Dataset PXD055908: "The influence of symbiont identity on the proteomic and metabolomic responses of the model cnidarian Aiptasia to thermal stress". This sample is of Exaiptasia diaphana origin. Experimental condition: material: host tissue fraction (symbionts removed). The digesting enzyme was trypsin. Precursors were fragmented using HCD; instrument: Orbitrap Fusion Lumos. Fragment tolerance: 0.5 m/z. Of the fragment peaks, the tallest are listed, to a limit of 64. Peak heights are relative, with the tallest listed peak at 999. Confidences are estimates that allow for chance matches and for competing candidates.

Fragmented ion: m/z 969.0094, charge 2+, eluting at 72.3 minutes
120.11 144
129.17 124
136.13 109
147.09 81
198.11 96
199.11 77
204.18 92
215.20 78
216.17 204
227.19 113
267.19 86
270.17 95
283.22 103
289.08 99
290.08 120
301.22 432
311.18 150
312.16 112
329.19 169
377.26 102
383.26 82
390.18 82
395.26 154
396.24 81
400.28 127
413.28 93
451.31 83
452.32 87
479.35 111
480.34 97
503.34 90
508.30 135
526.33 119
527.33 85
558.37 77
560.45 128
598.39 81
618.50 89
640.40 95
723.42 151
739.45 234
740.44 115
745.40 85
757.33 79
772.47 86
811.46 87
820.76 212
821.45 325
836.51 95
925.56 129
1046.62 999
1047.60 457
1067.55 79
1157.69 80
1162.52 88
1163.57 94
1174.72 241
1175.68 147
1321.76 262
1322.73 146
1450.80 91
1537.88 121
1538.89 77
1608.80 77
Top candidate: NTIASEFQPLLYGLAGSR, very high
Explained intensity: 54%
Cleavages seen: 12 of 17
Protein's organism: Exaiptasia diaphana
Measured neutral mass: 1936.004 Da
Stretches of unproven order: N1-T2, P9-L10, A15-R18
Peak labels:
1046.62 → y10
1047.60 → y10 iso1
301.22 → a3
1321.76 → y12
1174.72 → y11
216.17 → b2
329.19 → b3
723.42 → y7
311.18 → b3-H2O
1175.68 → y11 iso1
1322.73 → y12 iso1
120.11 → Imm-F
560.45 → y6
400.28 → b4
1537.88 → y14
136.13 → Imm-Y
198.11 → b2-H2O
836.51 → y8
1450.80 → y13
503.34 → y5
745.40 → b7-H2O
383.26 → b4-NH3
390.18 → y4
598.39 → b6-H2O
1157.69 → y11-NH3
1538.89 → y14 iso1
1608.80 → y15